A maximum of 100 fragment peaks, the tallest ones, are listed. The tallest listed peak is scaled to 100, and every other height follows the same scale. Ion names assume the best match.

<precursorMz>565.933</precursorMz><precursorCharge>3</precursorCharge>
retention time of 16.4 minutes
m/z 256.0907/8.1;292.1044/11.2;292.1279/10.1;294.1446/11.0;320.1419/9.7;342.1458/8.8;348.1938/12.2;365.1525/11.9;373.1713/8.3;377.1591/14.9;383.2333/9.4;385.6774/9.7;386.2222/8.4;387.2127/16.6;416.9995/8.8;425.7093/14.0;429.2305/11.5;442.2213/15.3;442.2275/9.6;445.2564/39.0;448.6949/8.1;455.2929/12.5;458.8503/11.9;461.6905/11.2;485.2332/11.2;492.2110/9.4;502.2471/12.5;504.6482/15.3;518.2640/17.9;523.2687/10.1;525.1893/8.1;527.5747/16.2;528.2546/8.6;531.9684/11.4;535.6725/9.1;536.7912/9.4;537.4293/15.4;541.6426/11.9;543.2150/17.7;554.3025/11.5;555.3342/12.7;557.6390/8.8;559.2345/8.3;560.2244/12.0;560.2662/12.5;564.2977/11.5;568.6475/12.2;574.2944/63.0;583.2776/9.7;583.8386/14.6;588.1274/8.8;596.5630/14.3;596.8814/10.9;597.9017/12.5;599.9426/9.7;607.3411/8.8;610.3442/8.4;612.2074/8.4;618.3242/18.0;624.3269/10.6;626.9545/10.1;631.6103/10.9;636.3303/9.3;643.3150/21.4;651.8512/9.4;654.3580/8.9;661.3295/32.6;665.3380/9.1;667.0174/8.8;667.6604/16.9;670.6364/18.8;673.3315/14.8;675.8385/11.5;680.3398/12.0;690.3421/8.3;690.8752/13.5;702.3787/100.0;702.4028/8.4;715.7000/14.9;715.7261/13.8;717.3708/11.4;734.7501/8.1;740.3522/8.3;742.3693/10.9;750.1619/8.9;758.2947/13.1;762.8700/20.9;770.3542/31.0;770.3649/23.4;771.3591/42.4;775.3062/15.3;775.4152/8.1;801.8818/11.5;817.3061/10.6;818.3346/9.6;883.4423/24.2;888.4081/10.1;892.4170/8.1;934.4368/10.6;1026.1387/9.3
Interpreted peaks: 445.2564 y5 | 574.2944 y6 +E | 661.3295 y7 +S | 618.3242 y12++ | 675.8385 y13++ +D | 740.3522 y14++ +E | 775.3062 b7 | 461.6905 b8++ +F | 643.3150 y7-H2O | 758.2947 b7-NH3 | 560.2662 p-NH3+++
First choice: DTEDKGEFLSEGGGVR
ID confidence: 99%
Other candidates: none in contention
Elemental formula: C70H110N20O29 | Calculated monoisotopic mass: 1694.7748 Da | Matched intensity: 17% | Backbone bonds with an ion: 8 of 15 | From protein: Fibrinogen alpha chain (Fga, E9PV24) | Measured neutral mass: 1694.777 Da

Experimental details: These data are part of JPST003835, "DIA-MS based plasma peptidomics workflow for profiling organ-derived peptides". Species of origin: Mus musculus. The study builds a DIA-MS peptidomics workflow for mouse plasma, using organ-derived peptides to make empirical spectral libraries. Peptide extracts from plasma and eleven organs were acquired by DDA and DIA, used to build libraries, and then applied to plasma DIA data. Sample details: material: cerebellum; extract: endogenous peptide extract. Protease: none. Source instrument: timsTOF HT.